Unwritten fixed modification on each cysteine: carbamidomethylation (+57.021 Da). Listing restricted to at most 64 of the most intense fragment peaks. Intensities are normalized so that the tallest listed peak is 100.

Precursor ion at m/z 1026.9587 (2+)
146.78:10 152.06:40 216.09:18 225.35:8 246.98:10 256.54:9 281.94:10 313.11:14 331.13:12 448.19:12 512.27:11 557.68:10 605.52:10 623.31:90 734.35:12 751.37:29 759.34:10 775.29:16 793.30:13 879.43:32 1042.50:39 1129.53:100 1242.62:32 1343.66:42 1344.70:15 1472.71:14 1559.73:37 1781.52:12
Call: ESNYSETISYQQPSYRT, very strong, 99%
Monoisotopic mass: 2051.9072 Da
Cleavages seen: 10 of 16
Protein match: Uncharacterized leukocidin-like protein 1 (SAV2004, Q99SN8)
Residues: 168-184
Species: Staphylococcus aureus
Neutral mass: 2051.903 Da
Order not shown by the fragments: E1-N3, P13-T17
Assigned peaks: 313.11 [b3-18] | 331.13 [b3] | 623.31 [y5] | 734.35 [y6-17] | 751.37 [y6] | 793.30 [b7-18] | 879.43 [y7] | 1042.50 [y8] | 1129.53 [y9] | 1242.62 [y10] | 1343.66 [y11] | 1472.71 [y12] | 1559.73 [y13]

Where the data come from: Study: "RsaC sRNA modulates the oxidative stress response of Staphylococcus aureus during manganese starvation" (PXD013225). The specimen is from Staphylococcus aureus. The sample: material: cytoplasmic proteins; method: label-free nanoLC-MS/MS. The digestion used trypsin.